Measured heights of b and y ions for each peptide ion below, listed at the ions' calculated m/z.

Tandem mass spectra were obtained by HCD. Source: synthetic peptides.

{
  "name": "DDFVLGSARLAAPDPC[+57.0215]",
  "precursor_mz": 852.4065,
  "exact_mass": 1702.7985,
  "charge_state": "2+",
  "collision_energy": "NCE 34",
  "mass_to_charge": [179.048, 231.061, 276.101, 378.130, 391.128, 477.198, 488.181, 559.218, 899.440, 961.474, 970.477, 1057.510, 1074.558, 1114.531, 1145.595, 1216.632, 1227.615, 1313.685, 1326.683, 1428.712],
  "h": [21.0, 7.0, 100.0, 26.0, 7.0, 6.0, 12.0, 8.0, 2.0, 4.0, 3.0, 3.0, 3.0, 17.0, 11.0, 19.0, 13.0, 1.0, 2.0, 19.0],
  "annotation": ["y1", "b2", "y2", "b3", "y3", "b4", "y4", "y5", "y8", "b9", "y9", "y10", "b10", "y11", "b11", "b12", "y12", "b13", "y13", "b14"]
}

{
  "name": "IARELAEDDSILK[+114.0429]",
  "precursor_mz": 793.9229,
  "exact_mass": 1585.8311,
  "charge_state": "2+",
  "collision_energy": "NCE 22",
  "mass_to_charge": [261.156, 374.240, 487.324, 550.765, 574.356, 583.356, 607.307, 654.393, 689.383, 701.862, 783.436, 804.410, 898.463, 933.452, 1004.490, 1013.490, 1100.522, 1213.606, 1326.690],
  "h": [100.0, 75.0, 8.0, 6.0, 12.0, 5.0, 4.0, 6.0, 5.0, 4.0, 14.0, 8.0, 8.0, 7.0, 6.0, 13.0, 14.0, 87.0, 94.0],
  "annotation": ["y1", "y2", "y3", "b10++", "y4", "b5", "b11++", "b6", "y5", "y11++", "b7", "y6", "b8", "y7", "y8", "b9", "b10", "b11", "b12"]
}

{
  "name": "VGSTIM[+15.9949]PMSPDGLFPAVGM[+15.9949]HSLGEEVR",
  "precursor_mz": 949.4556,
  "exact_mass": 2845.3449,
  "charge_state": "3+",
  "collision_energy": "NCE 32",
  "mass_to_charge": [157.097, 175.119, 244.129, 274.187, 345.177, 403.230, 458.261, 463.738, 537.256, 565.767, 589.294, 605.296, 615.301, 650.819, 699.346, 702.378, 772.880, 789.410, 833.390, 857.933, 915.446, 926.469, 963.973, 1007.489, 1029.478, 1073.504, 1121.535, 1129.536, 1130.526, 1195.053, 1229.594, 1300.631, 1302.607, 1397.684, 1544.753, 1714.858],
  "h": [22.5, 53.8, 15.0, 62.5, 25.0, 25.0, 41.3, 20.0, 7.5, 12.5, 80.0, 11.2, 11.2, 8.8, 67.5, 40.0, 23.8, 78.8, 31.2, 27.5, 12.5, 77.5, 55.0, 37.5, 11.2, 16.2, 71.2, 88.8, 100.0, 22.5, 12.5, 22.5, 11.2, 97.5, 26.2, 12.5],
  "annotation": ["b2", "y1", "b3", "y2", "b4", "y3", "b5", "y8++", "y9++", "y10++", "y5", "b6", "y11++", "y12++", "y13++", "y6", "y14++", "y7", "b8", "y16++", "y17++", "y8", "y18++", "y19++", "b20++", "y9", "y21++", "b22++", "y10", "y22++", "y11", "y12", "b13", "y13", "y14", "y16"]
}

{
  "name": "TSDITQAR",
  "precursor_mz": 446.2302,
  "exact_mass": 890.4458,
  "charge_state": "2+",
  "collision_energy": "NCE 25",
  "mass_to_charge": [175.119, 189.087, 246.156, 304.114, 374.215, 395.706, 417.198, 475.262, 588.346, 703.373, 790.405],
  "h": [9.0, 48.0, 7.0, 33.0, 15.0, 2.0, 7.0, 76.0, 39.0, 100.0, 24.0],
  "annotation": ["y1", "b2", "y2", "b3", "y3", "y7++", "b4", "y4", "y5", "y6", "y7"]
}

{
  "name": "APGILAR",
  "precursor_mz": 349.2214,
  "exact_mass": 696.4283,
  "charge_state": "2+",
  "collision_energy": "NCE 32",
  "mass_to_charge": [169.097, 175.119, 226.119, 246.156, 313.703, 359.240, 472.324, 529.346, 626.398],
  "h": [5.0, 34.0, 5.0, 6.0, 19.0, 22.0, 14.0, 100.0, 12.0],
  "annotation": ["b2", "y1", "b3", "y2", "y6++", "y3", "y4", "y5", "y6"]
}

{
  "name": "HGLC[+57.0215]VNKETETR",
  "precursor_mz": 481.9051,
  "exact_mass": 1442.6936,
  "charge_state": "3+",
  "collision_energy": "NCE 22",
  "mass_to_charge": [175.119, 195.088, 234.605, 276.167, 308.172, 318.153, 341.160, 382.201, 405.209, 439.222, 468.202, 469.729, 488.757, 506.257, 520.253, 567.271, 568.772, 584.774, 625.314, 635.299, 653.825, 681.314, 763.394, 809.409, 877.437],
  "h": [10.0, 15.0, 5.0, 97.5, 7.5, 2.5, 2.5, 27.5, 15.0, 12.5, 32.5, 75.0, 5.0, 70.0, 10.0, 40.0, 12.5, 70.0, 25.0, 80.0, 100.0, 40.0, 17.5, 10.0, 5.0],
  "annotation": ["y1", "b2", "b4++", "y2", "b3", "y5++", "b6++", "y6++", "y3", "y7++", "b4", "b8++", "y8++", "y4", "b9++", "b5", "y9++", "b10++", "y10++", "y5", "y11++", "b6", "y6", "b7", "y7"]
}

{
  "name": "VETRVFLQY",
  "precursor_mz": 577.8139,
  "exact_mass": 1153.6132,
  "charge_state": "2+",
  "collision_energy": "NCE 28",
  "mass_to_charge": [182.081, 229.118, 310.140, 366.706, 423.248, 486.267, 487.277, 585.336, 732.404, 825.462, 845.488, 926.509, 973.547, 1055.552],
  "h": [48.0, 21.0, 19.0, 9.0, 11.0, 7.0, 14.0, 11.0, 55.0, 3.0, 100.0, 25.0, 67.0, 6.0],
  "annotation": ["y1", "b2", "y2", "b6++", "b7++", "b4", "b8++", "b5", "b6", "y6", "b7", "y7", "b8", "y8"]
}

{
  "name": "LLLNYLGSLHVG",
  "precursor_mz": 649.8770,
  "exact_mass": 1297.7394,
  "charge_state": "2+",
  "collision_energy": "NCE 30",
  "mass_to_charge": [175.108, 227.175, 312.167, 340.259, 425.251, 454.302, 512.283, 536.793, 562.827, 569.304, 612.361, 617.366, 682.388, 730.450, 845.452, 959.495, 1072.579, 1185.663],
  "h": [2.0, 100.0, 34.0, 10.0, 6.0, 6.0, 9.0, 3.0, 2.0, 51.0, 3.0, 8.0, 38.0, 1.0, 25.0, 32.0, 30.0, 3.0],
  "annotation": ["y2", "b2", "y3", "b3", "y4", "b4", "y5", "y10++", "b10++", "y6", "b11++", "b5", "y7", "b6", "y8", "y9", "y10", "y11"]
}

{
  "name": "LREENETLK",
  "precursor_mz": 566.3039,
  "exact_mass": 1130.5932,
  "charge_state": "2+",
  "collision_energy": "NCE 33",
  "mass_to_charge": [147.113, 260.197, 270.192, 321.664, 361.245, 386.185, 399.235, 436.709, 490.287, 509.762, 528.278, 604.330, 642.321, 733.373, 771.363, 862.415, 872.411, 985.495],
  "h": [87.0, 38.0, 7.0, 6.0, 18.0, 15.0, 5.0, 12.0, 3.0, 4.0, 16.0, 5.0, 33.0, 3.0, 95.0, 15.0, 100.0, 54.0],
  "annotation": ["y1", "y2", "b2", "b5++", "y3", "b6++", "b3", "b7++", "y4", "y8++", "b4", "y5", "b5", "y6", "b6", "y7", "b7", "b8"]
}